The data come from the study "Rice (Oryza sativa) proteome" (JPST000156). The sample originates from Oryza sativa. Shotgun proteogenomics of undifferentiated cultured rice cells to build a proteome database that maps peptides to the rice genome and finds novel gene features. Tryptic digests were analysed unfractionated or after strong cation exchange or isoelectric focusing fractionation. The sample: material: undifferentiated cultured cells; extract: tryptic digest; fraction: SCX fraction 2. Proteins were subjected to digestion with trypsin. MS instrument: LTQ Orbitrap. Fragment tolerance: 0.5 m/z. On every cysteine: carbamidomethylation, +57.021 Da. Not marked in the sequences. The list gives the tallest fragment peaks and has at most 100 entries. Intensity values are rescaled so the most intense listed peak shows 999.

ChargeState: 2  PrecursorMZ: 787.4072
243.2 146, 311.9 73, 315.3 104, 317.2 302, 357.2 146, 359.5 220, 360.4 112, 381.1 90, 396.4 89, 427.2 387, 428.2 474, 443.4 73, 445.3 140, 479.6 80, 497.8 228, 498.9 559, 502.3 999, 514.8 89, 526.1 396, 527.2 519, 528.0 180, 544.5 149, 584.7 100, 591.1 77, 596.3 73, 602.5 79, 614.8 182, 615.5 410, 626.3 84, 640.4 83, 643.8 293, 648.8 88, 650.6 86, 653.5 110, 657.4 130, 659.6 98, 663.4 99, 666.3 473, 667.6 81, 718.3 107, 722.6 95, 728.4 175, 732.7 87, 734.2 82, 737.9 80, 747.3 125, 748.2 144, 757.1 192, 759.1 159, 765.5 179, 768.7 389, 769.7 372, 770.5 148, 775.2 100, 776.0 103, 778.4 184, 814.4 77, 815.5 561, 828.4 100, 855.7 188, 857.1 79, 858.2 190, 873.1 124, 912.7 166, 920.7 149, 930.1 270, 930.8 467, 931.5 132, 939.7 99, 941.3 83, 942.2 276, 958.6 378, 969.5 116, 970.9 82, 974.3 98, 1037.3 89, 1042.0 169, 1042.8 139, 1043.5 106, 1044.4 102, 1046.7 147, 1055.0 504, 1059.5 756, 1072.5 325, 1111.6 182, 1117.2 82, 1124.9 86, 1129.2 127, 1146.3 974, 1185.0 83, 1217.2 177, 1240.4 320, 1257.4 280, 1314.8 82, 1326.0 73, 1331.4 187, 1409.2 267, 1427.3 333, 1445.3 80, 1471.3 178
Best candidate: LENASEDSLLGQGLK, probability 99%
Modifications: none
Elemental formula: C66H112N18O26
Theoretical neutral mass: 1572.7995 Da
Precursor mass error: +0.2 ppm
Intensity explained: 37%
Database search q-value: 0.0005
Organism: Oryza sativa
Measured neutral mass: 1572.800 Da
Order not fixed by the main ion series: L1-E2, G13-K15
Peak assignments:
317.2 → y3
445.3 → y4
502.3 → y5
615.5 → y6
728.4 → y7
815.5 → y8
930.8 → y9
1059.5 → y10
1146.3 → y11
666.3 → y13++
357.2 → b3
428.2 → b4
1072.5 → b10
1257.4 → b12
427.2 → y4-H2O
626.3 → b6-H2O
828.4 → b8-H2O
941.3 → b9-H2O
243.2 → b2 or y2-NH3
778.4 → precursor-H2O++